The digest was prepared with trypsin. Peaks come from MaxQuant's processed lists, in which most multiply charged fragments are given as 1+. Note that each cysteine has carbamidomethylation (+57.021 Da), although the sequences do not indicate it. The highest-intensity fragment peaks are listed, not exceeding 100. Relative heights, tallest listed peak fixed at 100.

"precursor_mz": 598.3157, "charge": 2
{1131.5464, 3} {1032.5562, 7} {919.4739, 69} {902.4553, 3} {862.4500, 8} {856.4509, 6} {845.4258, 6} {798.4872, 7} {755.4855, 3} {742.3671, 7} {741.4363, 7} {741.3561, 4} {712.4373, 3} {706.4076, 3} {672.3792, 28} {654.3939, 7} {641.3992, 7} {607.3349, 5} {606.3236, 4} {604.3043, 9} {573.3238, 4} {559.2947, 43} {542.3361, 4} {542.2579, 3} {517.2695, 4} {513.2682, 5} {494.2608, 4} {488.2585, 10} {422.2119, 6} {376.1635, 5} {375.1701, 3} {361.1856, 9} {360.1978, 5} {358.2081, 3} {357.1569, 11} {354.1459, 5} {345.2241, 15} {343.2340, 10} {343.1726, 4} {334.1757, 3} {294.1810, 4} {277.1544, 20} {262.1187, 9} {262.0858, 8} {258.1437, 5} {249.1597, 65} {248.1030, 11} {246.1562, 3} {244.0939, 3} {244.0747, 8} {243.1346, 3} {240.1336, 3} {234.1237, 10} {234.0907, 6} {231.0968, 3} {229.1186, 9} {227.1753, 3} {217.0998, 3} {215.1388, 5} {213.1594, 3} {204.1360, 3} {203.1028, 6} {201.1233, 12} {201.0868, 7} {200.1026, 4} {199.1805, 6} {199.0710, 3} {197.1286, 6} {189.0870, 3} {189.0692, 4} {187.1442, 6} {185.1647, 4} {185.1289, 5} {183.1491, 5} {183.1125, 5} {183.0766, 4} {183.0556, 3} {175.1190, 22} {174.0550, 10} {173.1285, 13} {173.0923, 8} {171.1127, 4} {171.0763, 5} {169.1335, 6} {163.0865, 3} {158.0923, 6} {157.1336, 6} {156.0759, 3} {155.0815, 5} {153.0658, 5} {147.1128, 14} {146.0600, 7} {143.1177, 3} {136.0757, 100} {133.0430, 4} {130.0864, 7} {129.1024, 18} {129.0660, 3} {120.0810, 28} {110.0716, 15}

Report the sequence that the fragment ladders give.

The neutral mass of the precursor (m/z 598.3157, 2+) is 1194.617 Da.

Reading the y ions from the C-terminus, with water plus a proton (19.018) as the start:
y1 175.1190: +156.1012 = R
y2 246.1562: +71.0372 = A
y3 360.1978: +114.0416 = N
y4 488.2585: +128.0607 = Q
y5 559.2947: +71.0362 = A
y6 672.3792: +113.0845 = L/I
y7 862.4500: +190.0708 = W(+3.99)
y8 919.4739: +57.0239 = G
y9 1032.5562: +113.0823 = L/I
Gap between the last y ion and the whole peptide (MH+): 163.07 = Y

b series, N-terminal residue first, counted from a proton (1.007):
b2 277.1544: +276.1471 = tentatively L/I + Y, order unknown
b3 334.1757: +57.0213 = G

It matches YLGW(+3.99)IAQNAR, which is 1194.615 Da by calculation. These steps cannot tell L from I.

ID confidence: strong
Matched peaks:
mz,ion
136.0757,immonium Y
143.1177,internal LG-28
157.1336,internal IA-28
158.0923,y_1-17
171.1127,internal LG
175.1190,y_1
185.1289,internal IA
200.1026,internal AQ
246.1562,y_2
248.1030,internal GW(+3.99)
249.1597,a_2
277.1544,b_2
334.1757,b_3
343.1726,y_3-17
360.1978,y_3
361.1856,internal LGW(+3.99)
488.2585,y_4
559.2947,y_5
672.3792,y_6
845.4258,y_7-17
862.4500,y_7
902.4553,y_8-17
919.4739,y_8
1032.5562,y_9